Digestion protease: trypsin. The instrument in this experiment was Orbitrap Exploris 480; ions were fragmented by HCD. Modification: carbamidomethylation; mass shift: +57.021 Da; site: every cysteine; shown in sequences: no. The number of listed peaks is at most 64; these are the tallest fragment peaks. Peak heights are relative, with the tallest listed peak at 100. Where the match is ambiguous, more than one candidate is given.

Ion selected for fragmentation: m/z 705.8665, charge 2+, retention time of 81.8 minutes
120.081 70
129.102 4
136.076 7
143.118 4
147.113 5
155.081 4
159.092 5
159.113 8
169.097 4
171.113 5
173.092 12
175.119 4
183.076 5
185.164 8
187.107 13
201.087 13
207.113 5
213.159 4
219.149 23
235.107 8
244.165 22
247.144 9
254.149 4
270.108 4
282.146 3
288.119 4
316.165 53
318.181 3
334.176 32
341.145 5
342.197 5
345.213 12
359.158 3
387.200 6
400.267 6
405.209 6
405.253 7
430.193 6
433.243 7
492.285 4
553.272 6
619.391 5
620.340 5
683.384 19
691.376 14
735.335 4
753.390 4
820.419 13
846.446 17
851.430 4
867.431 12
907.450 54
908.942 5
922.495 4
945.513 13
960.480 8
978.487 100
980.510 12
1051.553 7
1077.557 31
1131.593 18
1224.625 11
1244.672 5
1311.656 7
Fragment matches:
| m/z | ion |
|---|---|
| 120.081 | imm F |
| 129.102 | y1-H2O |
| 143.118 | int(VA-CO) |
| 147.113 | y1 |
| 159.113 | a2 |
| 169.097 | b2-H2O |
| 171.113 | int(VA) |
| 187.107 | b2 |
| 207.113 | int(SF-CO) |
| 219.149 | int(FV-CO) |
| 235.107 | int(SF) |
| 244.165 | y2 |
| 247.144 | int(FV) |
| 270.108 | int(ASE-H2O) |
| 288.119 | int(ASE) |
| 316.165 | b3-H2O |
| 318.181 | int(FVA) |
| 334.176 | b3 |
| 345.213 | y3 |
| 359.158 | int(ASEA) |
| 433.243 | b4 |
| 492.285 | y4 |
| 620.340 | y5 |
| 691.376 | y6 |
| 820.419 | y7 |
| 907.450 | y8 |
| 960.480 | y9-H2O |
| 978.487 | y9 |
| 1077.557 | y10 |
| 1224.625 | y11 |
| 1311.656 | y12 |
Call: VSFVASEAQFTPK, probability 99%
Modified residues: none
Molecular formula: C65H99N15O20
Mass error: -0.4 ppm
Matched intensity: 69%
Bond coverage: 12 of 12
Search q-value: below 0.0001
Probable second peptide in the scan: EAVDGSANQLWVYPADKPR (3+, m/z 706.02): y1 175.119, b2 201.087, y3 400.267, y6 683.384, y7 846.446, y8 945.513, y9 1131.593, y10 1244.672